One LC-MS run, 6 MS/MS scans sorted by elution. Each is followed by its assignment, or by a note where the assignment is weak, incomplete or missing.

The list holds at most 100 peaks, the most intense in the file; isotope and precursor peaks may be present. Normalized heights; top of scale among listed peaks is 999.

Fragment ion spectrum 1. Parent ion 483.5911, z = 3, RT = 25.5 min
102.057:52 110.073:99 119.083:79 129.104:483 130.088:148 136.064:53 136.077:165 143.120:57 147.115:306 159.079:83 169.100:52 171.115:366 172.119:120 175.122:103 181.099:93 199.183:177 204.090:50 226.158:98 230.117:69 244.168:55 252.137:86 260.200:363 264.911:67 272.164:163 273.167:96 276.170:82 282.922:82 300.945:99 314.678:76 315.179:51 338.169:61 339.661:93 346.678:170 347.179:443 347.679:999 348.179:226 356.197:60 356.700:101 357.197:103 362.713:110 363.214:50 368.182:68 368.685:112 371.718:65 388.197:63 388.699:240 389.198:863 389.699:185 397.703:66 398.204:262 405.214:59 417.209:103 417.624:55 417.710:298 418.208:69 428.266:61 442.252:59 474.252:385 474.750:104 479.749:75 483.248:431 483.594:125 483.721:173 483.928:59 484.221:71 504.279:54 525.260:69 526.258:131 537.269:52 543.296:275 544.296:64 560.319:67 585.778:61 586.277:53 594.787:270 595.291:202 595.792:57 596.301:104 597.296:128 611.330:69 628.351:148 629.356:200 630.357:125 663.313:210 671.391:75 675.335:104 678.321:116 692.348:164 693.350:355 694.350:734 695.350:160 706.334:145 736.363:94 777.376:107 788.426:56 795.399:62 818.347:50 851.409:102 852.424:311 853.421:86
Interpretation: RISADKATDDDIK picked at isotope +1
Probability correct: 0.99
Assignments:
| m/z | ion |
|---|---|
| 129.104 | y1-H2O |
| 260.200 | y2 |
| 147.115 | y1 |
| 543.296 | b5 |
| 594.787 | b11^2 |
| 595.291 | b11^2 13C |
| 130.088 | y1-NH3 |
| 706.334 | y6 |
| 362.713 | b7-H2O^2 |
| 777.376 | y7 |
| 479.749 | b9^2 |
| 671.391 | b6 |
| 371.718 | b7^2 |
| 544.296 | b5 13C |
| 428.266 | b4 |
| 585.778 | b11-H2O^2 |
| 595.792 | b11^2 13C2 |
| 586.277 | b11-H2O^2 13C |
| 537.269 | b10^2 |
| 363.214 | b7-H2O^2 13C |

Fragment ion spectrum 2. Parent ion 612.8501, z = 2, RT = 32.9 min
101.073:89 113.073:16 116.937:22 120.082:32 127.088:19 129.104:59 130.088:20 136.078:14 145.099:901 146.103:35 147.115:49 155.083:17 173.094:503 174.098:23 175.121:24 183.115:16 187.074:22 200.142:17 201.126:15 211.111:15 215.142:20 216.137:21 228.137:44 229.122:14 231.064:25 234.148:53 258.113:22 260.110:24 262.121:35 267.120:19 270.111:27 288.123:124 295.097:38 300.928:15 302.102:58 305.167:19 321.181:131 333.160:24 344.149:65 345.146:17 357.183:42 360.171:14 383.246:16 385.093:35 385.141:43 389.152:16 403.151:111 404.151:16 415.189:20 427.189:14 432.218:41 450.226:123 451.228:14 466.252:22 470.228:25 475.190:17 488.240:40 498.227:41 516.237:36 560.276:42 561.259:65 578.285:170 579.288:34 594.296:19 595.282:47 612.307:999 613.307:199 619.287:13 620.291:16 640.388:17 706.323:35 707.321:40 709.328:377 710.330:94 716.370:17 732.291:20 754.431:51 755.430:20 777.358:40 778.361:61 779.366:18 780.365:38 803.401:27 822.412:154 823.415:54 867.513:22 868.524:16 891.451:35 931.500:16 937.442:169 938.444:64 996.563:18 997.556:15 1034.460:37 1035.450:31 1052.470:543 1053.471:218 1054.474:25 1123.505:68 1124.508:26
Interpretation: LNEINGTVHVK picked at isotope +1
Probability correct: 0.80
Other contenders: something unlisted (prob. 0.20)
Assignments:
| m/z | ion |
|---|---|
| 129.104 | y1-H2O |
| 754.431 | y7 |
| 147.115 | y1 |
| 228.137 | b2 |
| 357.183 | b3 |
| 867.513 | y8 |
| 755.430 | y7 13C |
| 130.088 | y1-NH3 |
| 996.563 | y9 |
| 640.388 | y6 |
| 200.142 | a2 |
| 868.524 | y8 13C |
| 383.246 | y3 |
| 211.111 | b2-NH3 |

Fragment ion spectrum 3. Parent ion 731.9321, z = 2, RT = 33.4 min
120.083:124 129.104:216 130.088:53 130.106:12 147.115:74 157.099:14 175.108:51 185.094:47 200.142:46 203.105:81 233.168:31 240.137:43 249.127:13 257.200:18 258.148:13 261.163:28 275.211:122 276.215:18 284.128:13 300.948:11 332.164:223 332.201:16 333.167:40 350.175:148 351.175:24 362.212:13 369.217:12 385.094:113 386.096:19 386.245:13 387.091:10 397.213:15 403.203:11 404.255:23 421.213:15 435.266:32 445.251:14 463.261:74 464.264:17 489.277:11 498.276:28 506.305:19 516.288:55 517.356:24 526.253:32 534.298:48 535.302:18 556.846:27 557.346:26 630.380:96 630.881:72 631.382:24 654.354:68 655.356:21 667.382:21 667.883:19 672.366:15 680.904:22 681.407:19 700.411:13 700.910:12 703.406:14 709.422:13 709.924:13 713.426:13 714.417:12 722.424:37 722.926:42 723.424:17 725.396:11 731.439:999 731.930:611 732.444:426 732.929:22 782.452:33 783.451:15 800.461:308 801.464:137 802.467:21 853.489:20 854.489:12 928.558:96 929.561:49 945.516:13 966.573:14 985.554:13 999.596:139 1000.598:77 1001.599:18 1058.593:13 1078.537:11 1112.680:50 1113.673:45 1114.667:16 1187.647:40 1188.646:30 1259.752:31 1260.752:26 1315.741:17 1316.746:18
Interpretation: TTFLAKPGEIEKK picked at isotope +1
Probability correct: 0.99
Assignments:
| m/z | ion |
|---|---|
| 800.461 | y7 |
| 332.164 | b3-H2O |
| 129.104 | y1-H2O |
| 350.175 | b3 |
| 999.596 | y9 |
| 801.464 | y7 13C |
| 120.083 | imm(F) |
| 275.211 | y2 |
| 630.380 | y11^2 |
| 928.558 | y8 |
| 203.105 | b2 |
| 1000.598 | y9 13C |
| 147.115 | y1 |
| 463.261 | b4 |
| 630.881 | y11^2 13C |
| 654.354 | int PGEIEK |
| 516.288 | b5-H2O |
| 130.088 | y1-NH3 |
| 175.108 | a2 |
| 1112.680 | y10 |
| 929.561 | y8 13C |
| 534.298 | b5 |
| 185.094 | b2-H2O |
| 200.142 | int AK |
| 240.137 | int EK-H2O |
| 722.926 | precursor-H2O^2 13C |
| 1187.647 | b11 |
| 333.167 | b3-H2O 13C |
| 722.424 | precursor-H2O^2 |
| 782.452 | y7-H2O |
| 435.266 | a4 |
| 526.253 | int PGEIE |
| 233.168 | int FL-CO |
| 1259.752 | y11 |
| 1188.646 | b11 13C |
| 261.163 | int FL |
| 556.846 | y10^2 |
| 1260.752 | y11 13C |
| 557.346 | y10^2 13C |
| 351.175 | b3 13C |
| 631.382 | y11^2 13C2 |
| 404.255 | y3 |
| 680.904 | y12^2 |
| 802.467 | y7 13C2 |
| 655.356 | int PGEIEK 13C |
| 681.407 | y12^2 13C |
| 506.305 | a5 |
| 1001.599 | y9 13C2 |
| 257.200 | y2-H2O |
| 1316.746 | b12 13C |
| 535.302 | b5 13C |
| 276.215 | y2 13C |
| 1315.741 | b12 |
| 464.264 | b4 13C |
| 723.424 | precursor-H2O^2 13C2 |
| 332.201 | int FLA |
| 783.451 | y7-H2O 13C |
| 397.213 | int PGEI |
| 445.251 | b4-H2O |
| 703.406 | y6 |
| 249.127 | int TF |
| 1058.593 | b10 |
| 284.128 | int PGE |
| 945.516 | b9 |
| 362.212 | int TFL |
| 386.245 | y3-H2O |
| 258.148 | int EK |
| 130.106 | y1-H2O 13C |

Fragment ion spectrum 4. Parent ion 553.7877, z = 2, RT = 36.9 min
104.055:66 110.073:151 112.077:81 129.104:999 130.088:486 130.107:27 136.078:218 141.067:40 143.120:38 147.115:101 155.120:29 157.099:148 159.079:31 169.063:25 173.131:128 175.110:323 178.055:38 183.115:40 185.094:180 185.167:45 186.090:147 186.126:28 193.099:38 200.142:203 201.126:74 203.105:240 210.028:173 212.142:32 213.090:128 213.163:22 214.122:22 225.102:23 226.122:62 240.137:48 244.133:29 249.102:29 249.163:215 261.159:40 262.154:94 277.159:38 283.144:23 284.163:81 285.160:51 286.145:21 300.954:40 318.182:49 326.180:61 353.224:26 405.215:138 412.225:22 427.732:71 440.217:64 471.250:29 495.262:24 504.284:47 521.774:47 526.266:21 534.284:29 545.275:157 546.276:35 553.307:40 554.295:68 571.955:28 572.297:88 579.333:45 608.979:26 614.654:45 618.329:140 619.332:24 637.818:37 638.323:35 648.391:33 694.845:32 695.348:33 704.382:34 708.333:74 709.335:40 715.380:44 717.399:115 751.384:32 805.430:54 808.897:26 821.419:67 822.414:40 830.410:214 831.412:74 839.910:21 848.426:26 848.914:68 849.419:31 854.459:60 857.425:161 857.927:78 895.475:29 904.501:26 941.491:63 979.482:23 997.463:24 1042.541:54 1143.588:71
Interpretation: ANVIAEETMK picked at isotope +1
Probability correct: 0.50
Other contenders: something unlisted (prob. 0.50)
Assignments:
| m/z | ion |
|---|---|
| 129.104 | y1-H2O |
| 130.088 | y1-NH3 |
| 186.090 | b2 |
| 147.115 | y1 |
| 708.333 | y6 |
| 821.419 | y7 |
| 104.055 | imm(M) |
| 285.160 | b3 |
| 709.335 | y6 13C |
| 130.107 | y1-H2O 13C |
| 169.063 | b2-NH3 |

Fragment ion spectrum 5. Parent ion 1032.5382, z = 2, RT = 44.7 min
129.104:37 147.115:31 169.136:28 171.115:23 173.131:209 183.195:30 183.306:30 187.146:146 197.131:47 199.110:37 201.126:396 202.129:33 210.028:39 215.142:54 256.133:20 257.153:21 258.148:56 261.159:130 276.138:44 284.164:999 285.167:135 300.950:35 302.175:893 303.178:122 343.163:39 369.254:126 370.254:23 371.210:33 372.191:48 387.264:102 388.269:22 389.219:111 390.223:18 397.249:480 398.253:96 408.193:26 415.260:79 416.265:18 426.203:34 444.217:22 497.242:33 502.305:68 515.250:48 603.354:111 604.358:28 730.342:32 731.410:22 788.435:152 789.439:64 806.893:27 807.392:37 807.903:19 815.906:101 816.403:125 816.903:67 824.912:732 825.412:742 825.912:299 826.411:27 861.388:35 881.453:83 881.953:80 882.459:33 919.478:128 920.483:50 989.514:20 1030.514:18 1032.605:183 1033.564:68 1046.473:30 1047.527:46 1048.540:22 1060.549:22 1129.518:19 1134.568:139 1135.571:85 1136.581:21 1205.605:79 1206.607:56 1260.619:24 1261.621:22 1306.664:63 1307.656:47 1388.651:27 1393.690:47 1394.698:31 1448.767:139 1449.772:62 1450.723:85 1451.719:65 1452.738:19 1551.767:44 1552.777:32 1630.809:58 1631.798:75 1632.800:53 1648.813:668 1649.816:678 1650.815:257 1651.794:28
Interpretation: TVTIPTGSTASQMGQTLQNK picked at isotope +1
Probability correct: 0.99
Assignments:
| m/z | ion |
|---|---|
| 284.164 | b3-H2O |
| 302.175 | b3 |
| 825.412 | y16^2 13C |
| 824.912 | y16^2 |
| 1649.816 | y16 13C |
| 1648.813 | y16 |
| 397.249 | b4-H2O |
| 201.126 | b2 |
| 825.912 | y16^2 13C2 |
| 1650.815 | y16 13C2 |
| 173.131 | a2 |
| 788.435 | y7 |
| 187.146 | int TI-CO |
| 1134.568 | y10 |
| 285.167 | b3-H2O 13C |
| 261.159 | y2 |
| 919.478 | y8 |
| 816.403 | y16-NH3^2 |
| 303.178 | b3 13C |
| 389.219 | y3 |
| 603.354 | y5 |
| 387.264 | a4 |
| 815.906 | y16-H2O^2 |
| 398.253 | b4-H2O 13C |
| 1135.571 | y10 13C |
| 1450.723 | y14 |
| 881.453 | y17^2 |
| 881.953 | y17^2 13C |
| 415.260 | b4 |
| 1205.605 | y11 |
| 1631.798 | y16-NH3 |
| 502.305 | y4 |
| 816.903 | y16-NH3^2 13C |
| 1451.719 | y14 13C |
| 789.439 | y7 13C |
| 1306.664 | y12 |
| 1630.809 | y16-H2O |
| 1206.607 | y11 13C |
| 215.142 | int TI |
| 1632.800 | y16-NH3 13C |
| 920.483 | y8 13C |
| 515.250 | int PTGSTA |
| 372.191 | y3-NH3 |
| 1393.690 | y13 |
| 197.131 | int TI-H2O |
| 1307.656 | y12 13C |
| 1551.767 | y15 |
| 343.163 | int PTGS |
| 199.110 | int PT |
| 129.104 | y1-H2O |
| 882.459 | y17^2 13C2 |
| 371.210 | y3-H2O |
| 202.129 | b2 13C |
| 1552.777 | y15 13C |
| 1394.698 | y13 13C |
| 147.115 | y1 |
| 604.358 | y5 13C |
| 826.411 | y16^2 13C3 |
| 171.115 | int PT-CO |
| 731.410 | y6 |
| 444.217 | int PTGST |
| 388.269 | a4 13C |
| 1136.581 | y10 13C2 |
| 256.133 | int PTG |
| 416.265 | b4 13C |
| 390.223 | y3 13C |
| 1030.514 | y9-NH3 |

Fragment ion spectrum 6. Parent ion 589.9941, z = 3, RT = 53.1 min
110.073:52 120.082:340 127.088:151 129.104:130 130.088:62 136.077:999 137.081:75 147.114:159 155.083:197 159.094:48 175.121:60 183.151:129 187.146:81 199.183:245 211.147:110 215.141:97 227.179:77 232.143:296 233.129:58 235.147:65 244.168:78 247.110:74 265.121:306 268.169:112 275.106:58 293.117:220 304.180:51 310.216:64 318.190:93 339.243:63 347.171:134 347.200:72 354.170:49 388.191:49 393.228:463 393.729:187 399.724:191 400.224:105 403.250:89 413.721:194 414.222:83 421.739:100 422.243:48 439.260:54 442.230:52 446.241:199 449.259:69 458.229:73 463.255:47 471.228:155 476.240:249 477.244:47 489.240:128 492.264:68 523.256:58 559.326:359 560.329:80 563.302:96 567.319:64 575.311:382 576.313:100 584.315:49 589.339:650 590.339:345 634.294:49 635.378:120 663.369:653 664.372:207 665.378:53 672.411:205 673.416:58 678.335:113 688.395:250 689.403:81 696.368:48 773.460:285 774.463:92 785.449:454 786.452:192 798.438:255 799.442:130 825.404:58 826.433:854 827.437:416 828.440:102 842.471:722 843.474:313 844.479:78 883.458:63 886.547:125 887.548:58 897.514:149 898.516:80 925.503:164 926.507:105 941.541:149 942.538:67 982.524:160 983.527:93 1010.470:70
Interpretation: FRVPYYVGPLVEAEK picked at isotope +1
Probability correct: 0.99
Assignments:
| m/z | ion |
|---|---|
| 136.077 | imm(Y) |
| 826.433 | b6 |
| 842.471 | y8 |
| 663.369 | b5 |
| 393.228 | y7^2 |
| 785.449 | y7 |
| 827.437 | b6 13C |
| 575.311 | y5 |
| 120.082 | imm(F) |
| 843.474 | y8 13C |
| 798.438 | a6 |
| 688.395 | y6 |
| 476.240 | y4 |
| 664.372 | b5 13C |
| 155.083 | int GP |
| 413.721 | b6^2 |
| 786.452 | y7 13C |
| 393.729 | y7^2 13C |
| 925.503 | b7 |
| 982.524 | b8 |
| 147.114 | y1 |
| 127.088 | int GP-CO |
| 941.541 | y9 |
| 897.514 | a7 |
| 129.104 | y1-H2O |
| 799.442 | a6 13C |
| 183.151 | int PL-CO |
| 635.378 | a5 |
| 268.169 | int GPL |
| 211.147 | int PL |
| 926.507 | b7 13C |
| 828.440 | b6 13C2 |
| 576.313 | y5 13C |
| 421.739 | y8^2 |
| 983.527 | b8 13C |
| 403.250 | b3 |
| 414.222 | b6^2 13C |
| 689.403 | y6 13C |
| 898.516 | a7 13C |
| 844.479 | y8 13C2 |
| 137.081 | imm(Y) 13C |
| 458.229 | y4-H2O |
| 347.200 | y3 |
| 942.538 | y9 13C |
| 310.216 | int PLV |
| 130.088 | y1-NH3 |
| 439.260 | int PLVE |
| 665.378 | b5 13C2 |
| 304.180 | b2 |
| 422.243 | y8^2 13C |
| 477.244 | y4 13C |
| 463.255 | b7^2 |

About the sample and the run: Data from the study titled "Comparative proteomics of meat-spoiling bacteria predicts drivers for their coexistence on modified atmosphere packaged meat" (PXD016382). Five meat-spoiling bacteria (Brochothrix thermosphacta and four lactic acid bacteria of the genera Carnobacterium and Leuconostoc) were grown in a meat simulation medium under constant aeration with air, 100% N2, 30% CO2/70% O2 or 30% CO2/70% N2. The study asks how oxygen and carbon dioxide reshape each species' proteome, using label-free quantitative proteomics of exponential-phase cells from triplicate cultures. Sample details: material: bacterial cells; medium: meat simulation medium; time: exponential growth phase. The peptides come from proteins digested with trypsin. Spectra from Q Exactive HF-X, fragmentation method HCD.